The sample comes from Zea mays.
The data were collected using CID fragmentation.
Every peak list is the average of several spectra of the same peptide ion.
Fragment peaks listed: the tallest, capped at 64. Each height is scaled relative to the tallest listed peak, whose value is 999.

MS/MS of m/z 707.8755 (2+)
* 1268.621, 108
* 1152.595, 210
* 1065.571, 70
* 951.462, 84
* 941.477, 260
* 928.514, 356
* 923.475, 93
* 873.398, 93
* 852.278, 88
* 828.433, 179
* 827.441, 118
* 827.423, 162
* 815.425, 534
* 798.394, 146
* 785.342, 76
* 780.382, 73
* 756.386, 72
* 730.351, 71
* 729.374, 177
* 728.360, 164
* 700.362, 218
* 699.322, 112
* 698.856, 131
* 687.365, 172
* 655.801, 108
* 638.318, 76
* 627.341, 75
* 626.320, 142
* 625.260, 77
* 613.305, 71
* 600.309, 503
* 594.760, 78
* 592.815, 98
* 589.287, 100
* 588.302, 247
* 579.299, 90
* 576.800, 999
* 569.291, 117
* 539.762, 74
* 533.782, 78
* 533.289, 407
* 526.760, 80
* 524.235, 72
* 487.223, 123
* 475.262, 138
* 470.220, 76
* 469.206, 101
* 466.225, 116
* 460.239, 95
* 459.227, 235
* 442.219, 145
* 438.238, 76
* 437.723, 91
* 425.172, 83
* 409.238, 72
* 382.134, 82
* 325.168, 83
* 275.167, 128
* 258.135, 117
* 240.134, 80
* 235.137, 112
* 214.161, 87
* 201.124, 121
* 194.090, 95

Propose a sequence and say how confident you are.
YVSHIQVNQAQK
Estimated probability: 0.99
Other possibilities: none close

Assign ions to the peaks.
y10²⁺ (576.800); y7 (815.425); b5 (600.309); y9²⁺ (533.289); y8 (928.514); b8 (941.477); y5 (588.302); a4 (459.227); a6 (700.362); y10 (1152.595); y6 (687.365); b6 (728.360); y7-NH3 (798.394); y11²⁺ (626.320); precursor-H2O²⁺ (698.856); y2 (275.167); b4 (487.223); b7 (827.441); y2-NH3 (258.135); a2 (235.137); b11 (1268.621); b4-H2O (469.206); b8-H2O (923.475); b9-NH3²⁺ (526.760); y9²⁺+i (533.782); y9 (1065.571)